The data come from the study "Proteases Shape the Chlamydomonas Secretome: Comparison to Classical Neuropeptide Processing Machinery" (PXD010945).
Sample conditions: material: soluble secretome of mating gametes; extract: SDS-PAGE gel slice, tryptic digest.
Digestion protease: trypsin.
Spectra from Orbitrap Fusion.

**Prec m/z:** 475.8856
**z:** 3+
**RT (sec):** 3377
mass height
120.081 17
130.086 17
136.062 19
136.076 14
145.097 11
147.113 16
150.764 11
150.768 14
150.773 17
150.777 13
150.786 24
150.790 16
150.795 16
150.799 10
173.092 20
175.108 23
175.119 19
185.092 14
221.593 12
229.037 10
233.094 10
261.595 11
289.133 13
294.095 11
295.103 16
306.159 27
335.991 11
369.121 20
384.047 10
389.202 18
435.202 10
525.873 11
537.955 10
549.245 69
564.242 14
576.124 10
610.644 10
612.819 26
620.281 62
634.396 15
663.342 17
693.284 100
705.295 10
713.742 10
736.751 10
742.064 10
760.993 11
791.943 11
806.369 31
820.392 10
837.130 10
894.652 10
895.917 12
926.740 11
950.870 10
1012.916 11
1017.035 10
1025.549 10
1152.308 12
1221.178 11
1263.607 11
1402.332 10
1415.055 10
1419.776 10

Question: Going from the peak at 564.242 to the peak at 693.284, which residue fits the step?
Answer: Between the peaks lies a gap of 129.042, matching glutamate (E), for which the residue mass is 129.043.

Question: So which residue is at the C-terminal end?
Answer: R = arginine.

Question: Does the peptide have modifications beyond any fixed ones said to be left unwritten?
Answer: None.

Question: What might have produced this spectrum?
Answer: ERYDEIANEMR
How sure: 99%

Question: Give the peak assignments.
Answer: y1+ 175.119, y2+ 306.159, y3+ 435.202, y4+ 549.245, y5+ 620.281, b4+ 564.242, b5+ 693.284, b6+ 806.369, y2-NH3+ 289.133, Y immonium 136.076

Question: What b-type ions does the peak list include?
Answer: b4, b5 and b6.

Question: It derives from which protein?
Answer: Elongation factor Tu, chloroplastic (CHLRE_12g498600v5, A0A2K3D3E1), residues 211 to 221 (not unique: other genes encoding it, 2).

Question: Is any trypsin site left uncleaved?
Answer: 1 left uncut: after R2.

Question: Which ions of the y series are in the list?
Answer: y1, y2, y3, y4 and y5.